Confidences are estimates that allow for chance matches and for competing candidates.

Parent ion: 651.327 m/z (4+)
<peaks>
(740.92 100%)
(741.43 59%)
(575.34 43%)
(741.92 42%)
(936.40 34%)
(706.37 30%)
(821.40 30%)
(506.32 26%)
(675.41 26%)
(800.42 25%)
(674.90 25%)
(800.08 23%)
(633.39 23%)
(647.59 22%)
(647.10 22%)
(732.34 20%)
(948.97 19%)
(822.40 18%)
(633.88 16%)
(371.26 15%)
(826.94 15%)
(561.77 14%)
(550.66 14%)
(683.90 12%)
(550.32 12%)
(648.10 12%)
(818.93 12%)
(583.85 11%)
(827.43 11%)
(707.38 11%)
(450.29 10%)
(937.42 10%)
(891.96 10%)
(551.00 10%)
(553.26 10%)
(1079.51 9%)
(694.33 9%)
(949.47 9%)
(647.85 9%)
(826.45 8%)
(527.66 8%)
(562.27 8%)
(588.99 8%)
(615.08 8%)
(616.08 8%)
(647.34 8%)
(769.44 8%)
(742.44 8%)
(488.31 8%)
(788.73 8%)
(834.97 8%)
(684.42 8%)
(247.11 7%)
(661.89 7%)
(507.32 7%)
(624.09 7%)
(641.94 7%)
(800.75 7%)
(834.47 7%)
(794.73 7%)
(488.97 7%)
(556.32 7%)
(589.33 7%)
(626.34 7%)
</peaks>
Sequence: TLKYPIEHGIITNWDDMEKIW (prob. 0.99)
Formula: C121H180N28O34S
Measured neutral mass: 2601.279 Da
Assigned peaks:
<peaks>
(740.92 100%) b13++
(741.43 59%) ?
(575.34 43%) y4
(741.92 42%) ?
(936.40 34%) y7
(706.37 30%) y5
(821.40 30%) y6
(506.32 26%) b4
(675.41 26%) ?
(800.42 25%) b20+++
(674.90 25%) b12-H2O++
(800.08 23%) ?
(633.39 23%) b11++
(647.59 22%) ?
(647.10 22%) parent-H2O++++
(732.34 20%) ?
(948.97 19%) b16++
(822.40 18%) y6 iso1
(633.88 16%) ?
(371.26 15%) ?
(826.94 15%) ?
(561.77 14%) y8++
(550.66 14%) ?
(683.90 12%) b12++
(550.32 12%) ?
(648.10 12%) ?
(818.93 12%) ?
(583.85 11%) ?
(827.43 11%) b7-H2O
(707.38 11%) y5 iso1
(450.29 10%) ?
(937.42 10%) y7 iso1
(891.96 10%) b15++
(551.00 10%) ?
(553.26 10%) ?
(1079.51 9%) b18++
(694.33 9%) ?
(949.47 9%) ?
(647.85 9%) ?
(826.45 8%) ?
(527.66 8%) ?
(562.27 8%) ?
(588.99 8%) ?
(615.08 8%) ?
(616.08 8%) ?
(647.34 8%) ?
(769.44 8%) ?
(742.44 8%) ?
(488.31 8%) b4-H2O
(788.73 8%) ?
(834.97 8%) ?
(684.42 8%) ?
(247.11 7%) ?
(661.89 7%) ?
(507.32 7%) b4 iso1
(624.09 7%) ?
(641.94 7%) ?
(800.75 7%) ?
(834.47 7%) ?
(794.73 7%) ?
(488.97 7%) ?
(556.32 7%) ?
(589.33 7%) ?
(626.34 7%) ?
</peaks>

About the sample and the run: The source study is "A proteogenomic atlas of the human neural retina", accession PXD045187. The sample analysed here came from Homo sapiens. Proteins were subjected to digestion with chymotrypsin. Note that the instrument was timsTOF Pro 2. Fragment tolerance: 0.5 m/z.